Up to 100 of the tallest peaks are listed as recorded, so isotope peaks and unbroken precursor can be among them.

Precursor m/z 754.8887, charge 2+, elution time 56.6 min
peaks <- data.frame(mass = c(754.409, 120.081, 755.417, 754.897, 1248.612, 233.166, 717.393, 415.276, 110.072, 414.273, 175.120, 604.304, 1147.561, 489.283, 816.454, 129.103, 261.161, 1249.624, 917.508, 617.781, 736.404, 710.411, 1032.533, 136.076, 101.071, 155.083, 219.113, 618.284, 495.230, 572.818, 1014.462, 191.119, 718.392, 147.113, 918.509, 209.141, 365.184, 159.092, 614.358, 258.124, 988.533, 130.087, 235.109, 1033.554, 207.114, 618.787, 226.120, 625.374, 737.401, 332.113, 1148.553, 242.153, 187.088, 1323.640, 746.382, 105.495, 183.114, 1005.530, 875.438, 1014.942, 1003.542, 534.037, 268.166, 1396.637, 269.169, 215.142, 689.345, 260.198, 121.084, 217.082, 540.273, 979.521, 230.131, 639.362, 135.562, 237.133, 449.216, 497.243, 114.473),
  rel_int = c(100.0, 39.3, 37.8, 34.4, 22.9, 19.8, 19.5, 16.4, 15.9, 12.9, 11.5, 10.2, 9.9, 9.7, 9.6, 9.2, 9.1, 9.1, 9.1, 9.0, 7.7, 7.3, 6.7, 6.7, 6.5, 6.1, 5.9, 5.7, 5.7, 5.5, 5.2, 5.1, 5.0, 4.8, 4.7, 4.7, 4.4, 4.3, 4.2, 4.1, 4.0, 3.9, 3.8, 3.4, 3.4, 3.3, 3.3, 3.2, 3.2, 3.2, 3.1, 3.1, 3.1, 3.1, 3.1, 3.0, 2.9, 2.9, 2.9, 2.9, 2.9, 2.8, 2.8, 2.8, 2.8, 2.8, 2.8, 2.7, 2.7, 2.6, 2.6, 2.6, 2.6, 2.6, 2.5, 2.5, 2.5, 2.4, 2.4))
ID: LFTDDTVLDNVTR
Chance of being right: 99%
Modifications: none
Molecular formula: C65H105N17O24
Error: +7.3 ppm
Backbone bonds with an ion: 9 of 12
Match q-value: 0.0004
Protein match: LETM1 domain-containing protein YLH47, mitochondrial (YLH47, Q06493)
Order not shown by the fragments: L1-F2, N10-T12
Fragment annotation: 120.081 -> immonium F; 121.084 -> immonium F isotope; 175.120 -> y1; 217.082 -> internal TD; 233.166 -> a2; 261.161 -> b2; 332.113 -> internal TDD; 489.283 -> y4; 604.304 -> y5; 689.345 -> y12-H2O 2+; 717.393 -> y6; 718.392 -> y6 isotope; 746.382 -> precursor-NH3 2+; 816.454 -> y7; 917.508 -> y8; 918.509 -> y8 isotope; 1032.533 -> y9; 1147.561 -> y10; 1248.612 -> y11; 1249.624 -> y11 isotope

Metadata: The sample derives from Saccharomyces cerevisiae. Proteins were cut into peptides with trypsin. Spectra were acquired by HCD fragmentation.